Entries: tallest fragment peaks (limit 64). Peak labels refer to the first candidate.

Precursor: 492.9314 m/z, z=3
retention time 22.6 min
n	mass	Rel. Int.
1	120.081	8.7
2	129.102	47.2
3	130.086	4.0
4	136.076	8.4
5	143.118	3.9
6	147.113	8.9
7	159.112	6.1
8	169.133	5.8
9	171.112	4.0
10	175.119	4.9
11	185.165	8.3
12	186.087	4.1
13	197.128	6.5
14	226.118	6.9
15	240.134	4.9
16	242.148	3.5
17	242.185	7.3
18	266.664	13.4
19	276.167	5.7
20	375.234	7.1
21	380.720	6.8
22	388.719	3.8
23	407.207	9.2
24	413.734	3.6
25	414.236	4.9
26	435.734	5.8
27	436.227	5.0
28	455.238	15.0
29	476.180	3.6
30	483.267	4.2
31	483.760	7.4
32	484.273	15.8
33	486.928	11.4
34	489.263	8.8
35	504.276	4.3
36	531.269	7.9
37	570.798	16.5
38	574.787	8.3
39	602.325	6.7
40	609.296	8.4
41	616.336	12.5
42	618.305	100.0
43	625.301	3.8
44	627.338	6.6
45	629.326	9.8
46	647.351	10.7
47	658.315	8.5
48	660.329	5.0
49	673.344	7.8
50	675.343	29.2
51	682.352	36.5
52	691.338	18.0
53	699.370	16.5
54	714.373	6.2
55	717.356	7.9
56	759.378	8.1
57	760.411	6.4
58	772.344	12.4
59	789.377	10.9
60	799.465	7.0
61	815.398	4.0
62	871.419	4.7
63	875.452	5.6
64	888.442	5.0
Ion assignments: 147.113 [y1]; 266.664 [y5++]; 647.351 [y6]; 380.720 [y7++]; 875.452 [y8]; 531.269 [y9++]; 574.787 [y10++]; 618.305 [y11++]; 682.352 [y12++]; 455.238 [y12+++]; 242.185 [b2]; 602.325 [b5]; 717.356 [b6]; 129.102 [y1-H2O]; 130.086 [y1-NH3]; 609.296 [y11-H2O++]; 673.344 [y12-H2O++]; 407.207 [b7-NH3++]; 570.798 [b10-H2O++]; 486.928 [prec-H2O+++]; 476.180 [int(SSWD)]
Possible sequences:
  IKSSWDIDGRATK - 0.99
Calculated monoisotopic mass: 1475.7732 Da; Intensity explained: 51%; Bonds covered: 9 of 12; Precursor neutral mass: 1475.772 Da

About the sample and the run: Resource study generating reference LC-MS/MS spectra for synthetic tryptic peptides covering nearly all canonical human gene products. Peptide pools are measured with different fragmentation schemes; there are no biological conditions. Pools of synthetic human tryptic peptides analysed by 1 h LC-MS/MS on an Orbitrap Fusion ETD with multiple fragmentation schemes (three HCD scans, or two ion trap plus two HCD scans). Recorded for this sample: run type: standard. Fragment ions were generated by HCD. Origin: chemical peptide synthesis.